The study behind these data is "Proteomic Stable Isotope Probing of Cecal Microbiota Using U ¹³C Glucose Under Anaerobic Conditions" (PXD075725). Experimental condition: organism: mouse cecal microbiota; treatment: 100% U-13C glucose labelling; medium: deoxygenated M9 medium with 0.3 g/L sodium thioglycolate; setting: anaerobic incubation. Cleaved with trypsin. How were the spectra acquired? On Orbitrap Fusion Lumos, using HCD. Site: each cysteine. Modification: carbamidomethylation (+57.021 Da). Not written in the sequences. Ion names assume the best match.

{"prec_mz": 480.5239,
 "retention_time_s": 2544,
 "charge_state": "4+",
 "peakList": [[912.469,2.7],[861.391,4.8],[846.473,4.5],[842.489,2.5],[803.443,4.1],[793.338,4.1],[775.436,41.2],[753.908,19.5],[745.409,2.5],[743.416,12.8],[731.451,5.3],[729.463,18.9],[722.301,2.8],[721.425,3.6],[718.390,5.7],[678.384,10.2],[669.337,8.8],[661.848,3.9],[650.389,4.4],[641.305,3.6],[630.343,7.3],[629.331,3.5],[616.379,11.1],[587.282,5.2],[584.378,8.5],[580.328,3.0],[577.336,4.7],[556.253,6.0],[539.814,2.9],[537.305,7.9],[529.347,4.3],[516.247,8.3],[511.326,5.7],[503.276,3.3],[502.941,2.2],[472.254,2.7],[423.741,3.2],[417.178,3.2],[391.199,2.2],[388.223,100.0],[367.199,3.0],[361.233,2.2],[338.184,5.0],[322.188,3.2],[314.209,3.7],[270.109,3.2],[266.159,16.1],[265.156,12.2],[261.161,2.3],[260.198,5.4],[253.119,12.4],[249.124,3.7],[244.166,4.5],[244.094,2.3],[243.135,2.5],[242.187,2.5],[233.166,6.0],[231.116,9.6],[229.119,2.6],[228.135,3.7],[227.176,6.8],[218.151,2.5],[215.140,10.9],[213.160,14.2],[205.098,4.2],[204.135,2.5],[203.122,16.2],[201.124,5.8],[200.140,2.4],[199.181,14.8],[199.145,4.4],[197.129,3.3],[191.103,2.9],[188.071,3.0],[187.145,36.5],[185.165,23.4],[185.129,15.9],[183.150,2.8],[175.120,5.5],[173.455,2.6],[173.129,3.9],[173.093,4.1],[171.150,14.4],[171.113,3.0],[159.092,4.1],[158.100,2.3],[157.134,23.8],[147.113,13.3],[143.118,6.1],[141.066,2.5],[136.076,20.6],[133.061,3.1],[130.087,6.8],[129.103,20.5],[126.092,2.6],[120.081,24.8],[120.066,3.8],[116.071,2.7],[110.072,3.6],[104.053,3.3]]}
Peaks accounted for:
147.113: y1 +K
204.135: y2 +G
367.199: y3 +Y
577.336: y5 +PL
842.489: y7 +KH
539.814: y9++ +HV
661.848: y11++ +ED
718.390: y12++ +I
753.908: y13++ +A
502.941: y13+++
803.443: y14++ +V
215.140: b2 +TI
314.209: b3 +V
129.103: y1-H2O
130.087: y1-NH3
197.129: b2-H2O
187.145: a2
110.072: immonium H
136.076: immonium Y
503.276: y13+++ iso1
First choice: TIVVAIEDHVKHPLYGK (very high)
Chemical formula: C89H143N23O24
Monoisotopic mass: 1918.0676 Da
Error: -0.6 ppm
Backbone bonds with an ion: 11 of 16
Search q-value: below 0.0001
Observed mass: 1918.066 Da